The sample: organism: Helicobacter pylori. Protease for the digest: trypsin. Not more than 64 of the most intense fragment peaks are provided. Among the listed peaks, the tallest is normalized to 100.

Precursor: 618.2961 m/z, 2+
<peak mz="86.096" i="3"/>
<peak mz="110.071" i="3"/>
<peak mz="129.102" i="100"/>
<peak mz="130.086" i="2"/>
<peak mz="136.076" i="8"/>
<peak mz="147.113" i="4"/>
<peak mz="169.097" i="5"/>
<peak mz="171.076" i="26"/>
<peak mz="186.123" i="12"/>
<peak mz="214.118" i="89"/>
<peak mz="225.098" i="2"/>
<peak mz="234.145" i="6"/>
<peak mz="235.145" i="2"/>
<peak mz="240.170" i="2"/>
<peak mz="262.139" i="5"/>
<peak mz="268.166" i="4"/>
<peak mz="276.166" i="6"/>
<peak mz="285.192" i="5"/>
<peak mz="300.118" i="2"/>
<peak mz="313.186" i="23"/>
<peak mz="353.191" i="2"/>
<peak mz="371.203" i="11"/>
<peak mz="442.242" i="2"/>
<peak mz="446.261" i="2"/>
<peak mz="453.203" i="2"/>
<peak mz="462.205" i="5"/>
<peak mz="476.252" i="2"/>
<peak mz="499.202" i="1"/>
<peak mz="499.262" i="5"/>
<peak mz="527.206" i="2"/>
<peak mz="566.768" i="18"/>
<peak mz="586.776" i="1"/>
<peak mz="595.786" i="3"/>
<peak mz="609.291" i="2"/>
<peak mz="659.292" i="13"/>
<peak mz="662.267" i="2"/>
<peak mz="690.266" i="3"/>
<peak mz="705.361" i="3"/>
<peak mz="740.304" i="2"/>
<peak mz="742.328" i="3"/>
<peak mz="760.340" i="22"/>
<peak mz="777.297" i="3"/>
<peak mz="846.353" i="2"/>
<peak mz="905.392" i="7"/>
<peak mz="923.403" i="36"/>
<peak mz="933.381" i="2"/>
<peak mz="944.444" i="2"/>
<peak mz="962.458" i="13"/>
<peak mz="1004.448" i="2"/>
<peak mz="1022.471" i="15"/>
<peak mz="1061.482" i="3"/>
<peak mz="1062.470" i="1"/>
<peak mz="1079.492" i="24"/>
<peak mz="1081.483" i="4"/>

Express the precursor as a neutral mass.
The m/z less the proton mass (1.00728), all multiplied by 2, is 1234.578 Da.

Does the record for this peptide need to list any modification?
Yes, the peptide has carbamidomethylation on the N-terminus and carbamidomethylation on C6.

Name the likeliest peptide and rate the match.
[Carbamidomethyl]-VGVYTC[Carbamidomethyl]GAHSK
P(correct): 0.85

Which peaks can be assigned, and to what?
m/z 147.113: y1 +K
m/z 234.145: y2 +S
m/z 371.203: y3 +H
m/z 442.242: y4 +A
m/z 499.262: y5 +G
m/z 659.292: y6 +C[Carbamidomethyl]
m/z 760.340: y7 +T
m/z 923.403: y8 +Y
m/z 462.205: y8^2
m/z 1022.471: y9 +V
m/z 1079.492: y10 +G
m/z 214.118: b2 +[Carbamidomethyl]-VG
m/z 313.186: b3 +V
m/z 476.252: b4 +Y
m/z 130.086: y1-NH3
m/z 353.191: y3-H2O
m/z 742.328: y7-H2O
m/z 905.392: y8-H2O
m/z 453.203: y8-H2O^2
m/z 1061.482: y10-H2O
m/z 1062.470: y10-NH3
m/z 129.102: a1
m/z 186.123: a2
m/z 285.192: a3
m/z 609.291: precursor-H2O^2
m/z 225.098: HS internal
m/z 110.071: H immonium
m/z 136.076: Y immonium